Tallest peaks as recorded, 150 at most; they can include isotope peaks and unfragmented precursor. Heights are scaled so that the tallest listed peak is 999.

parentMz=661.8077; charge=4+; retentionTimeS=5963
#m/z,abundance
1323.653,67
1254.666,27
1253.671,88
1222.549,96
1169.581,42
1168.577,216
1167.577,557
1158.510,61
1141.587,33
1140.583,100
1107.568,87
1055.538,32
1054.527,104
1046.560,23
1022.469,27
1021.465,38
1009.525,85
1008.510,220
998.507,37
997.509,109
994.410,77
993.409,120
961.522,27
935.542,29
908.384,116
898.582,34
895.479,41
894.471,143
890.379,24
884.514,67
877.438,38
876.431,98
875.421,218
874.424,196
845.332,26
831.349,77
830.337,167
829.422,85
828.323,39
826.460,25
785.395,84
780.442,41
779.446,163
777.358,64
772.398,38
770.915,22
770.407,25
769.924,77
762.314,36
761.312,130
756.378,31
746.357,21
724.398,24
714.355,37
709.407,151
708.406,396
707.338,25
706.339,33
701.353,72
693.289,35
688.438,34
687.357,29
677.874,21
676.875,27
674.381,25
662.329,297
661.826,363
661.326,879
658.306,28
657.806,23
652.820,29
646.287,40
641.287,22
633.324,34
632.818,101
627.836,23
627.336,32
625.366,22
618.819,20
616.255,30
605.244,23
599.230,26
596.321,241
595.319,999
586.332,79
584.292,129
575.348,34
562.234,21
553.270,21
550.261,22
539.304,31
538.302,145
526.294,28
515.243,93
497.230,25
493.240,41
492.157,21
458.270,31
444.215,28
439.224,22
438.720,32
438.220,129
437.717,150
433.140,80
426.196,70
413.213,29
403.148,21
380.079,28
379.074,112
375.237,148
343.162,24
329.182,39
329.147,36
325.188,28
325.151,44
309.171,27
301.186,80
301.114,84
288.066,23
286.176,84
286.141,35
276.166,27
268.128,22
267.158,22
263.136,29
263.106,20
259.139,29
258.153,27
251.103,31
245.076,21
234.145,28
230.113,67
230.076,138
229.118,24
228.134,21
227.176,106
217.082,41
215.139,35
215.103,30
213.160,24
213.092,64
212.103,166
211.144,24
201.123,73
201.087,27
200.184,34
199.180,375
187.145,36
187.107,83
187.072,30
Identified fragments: 276.17 = y2 | 375.24 = y3 | 538.30 = y4 | 595.32 = y5 | 708.41 = y6 | 779.45 = y7 | 894.47 = y8 | 1008.51 = y9 | 1107.57 = y10 | 1323.65 = y12 | 1158.51 = y21^2+ | 230.11 = b3 | 329.18 = b4 | 444.22 = b5 | 515.24 = b6 | 646.29 = b7 | 761.31 = b8 | 908.38 = b9 | 1021.47 = b10 | 258.15 = y2-H2O | 259.14 = y2-NH3 | 746.36 = y14-H2O^2+ | 212.10 = b3-H2O | 426.20 = b5-H2O | 497.23 = b6-H2O | 890.38 = b9-H2O | 301.19 = a4 | 286.14 = int. AVD | 301.11 = int. NDA | 329.15 = int. DVN | 343.16 = int. IND | 403.15 = int. DATD | 433.14 = int. DAMD | 539.30 = y4 isotope | 596.32 = y5 isotope | 709.41 = y6 isotope | 762.31 = b8 isotope | 780.44 = y7 isotope | 895.48 = y8 isotope | 1022.47 = b10 isotope
Candidate peptides:
1. ASAVDAMDFINDATDVNDALGYVTR | 99%
Modified residues: none
Precursor error: -4.0 ppm
Backbone bonds with an ion: 18 of 24
Protein: Collagen alpha-1(VI) chain (COL6A1, P12109)
Position in protein: 901-925
Protein's organism: Homo sapiens
Precursor neutral mass: 2643.202 Da

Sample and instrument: This one is from Homo sapiens. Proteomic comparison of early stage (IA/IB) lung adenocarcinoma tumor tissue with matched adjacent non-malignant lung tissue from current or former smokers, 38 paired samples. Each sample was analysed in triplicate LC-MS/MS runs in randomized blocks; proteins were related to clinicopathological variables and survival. Method used for fragmentation: HCD.